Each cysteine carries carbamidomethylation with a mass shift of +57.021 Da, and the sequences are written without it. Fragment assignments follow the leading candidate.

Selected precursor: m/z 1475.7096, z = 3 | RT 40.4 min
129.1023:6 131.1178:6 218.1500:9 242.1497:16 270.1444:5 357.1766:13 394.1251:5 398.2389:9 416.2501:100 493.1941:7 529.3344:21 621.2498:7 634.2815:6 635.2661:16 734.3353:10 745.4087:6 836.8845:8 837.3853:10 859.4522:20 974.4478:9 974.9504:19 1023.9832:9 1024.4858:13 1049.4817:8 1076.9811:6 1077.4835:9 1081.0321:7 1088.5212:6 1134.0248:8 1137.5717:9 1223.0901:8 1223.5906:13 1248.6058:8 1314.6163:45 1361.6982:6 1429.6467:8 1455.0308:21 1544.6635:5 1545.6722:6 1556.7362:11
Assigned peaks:
- 129.1023: y1-H2O
- 218.1500: y2
- 242.1497: b2
- 270.1444: int(PTA)
- 357.1766: b3
- 394.1251: int(DYD)
- 398.2389: y4-H2O
- 416.2501: y4
- 493.1941: int(DYDV)
- 529.3344: y5
- 635.2661: b5
- 734.3353: b6
- 745.4087: y7
- 836.8845: y15^2+
- 837.3853: y15^2+ iso1
- 859.4522: y8
- 974.4478: y17^2+
- 974.9504: y17^2+ iso1
- 1023.9832: y18^2+
- 1024.4858: y18^2+ iso1
- 1049.4817: b9
- 1076.9811: b19^2+
- 1077.4835: b19^2+ iso1
- 1088.5212: y10
- 1223.0901: y22^2+
- 1223.5906: y22^2+ iso1
- 1248.6058: b11
- 1314.6163: y12
- 1361.6982: b12
- 1429.6467: y13
- 1544.6635: y14
- 1545.6722: y14 iso1
Peptide call: IQDYDVSLDKALDELM(+15.99)DGDIIVFQKDDPENDNSELPTAK (confidence 99%)
Elemental formula: C190H298N46O73S
Precursor error: +7.4 ppm
Intensity explained: 86%
Bonds covered: 21 of 38
Protein match: Ubiquitin carboxyl-terminal hydrolase 7 (USP7, Q93009)
Protein's organism: Homo sapiens
Residues the ladder does not order: I1-Q2, Y4-D5, S7-D9, K10-A11, D13-D17, G18-D19, F23-Q24, P28-E29, N30-D31, S33-E34, P36-T37, A38-K39

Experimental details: Derived from Homo sapiens. Sample conditions: clinical group: histologically normal; time: fetal; material: ovary; extract: basic reversed-phase peptide fractionation; method: basic reversed-phase fractionation, LTQ Orbitrap Velos; fraction: 25. Protease for the digest: trypsin. The data were collected using HCD fragmentation.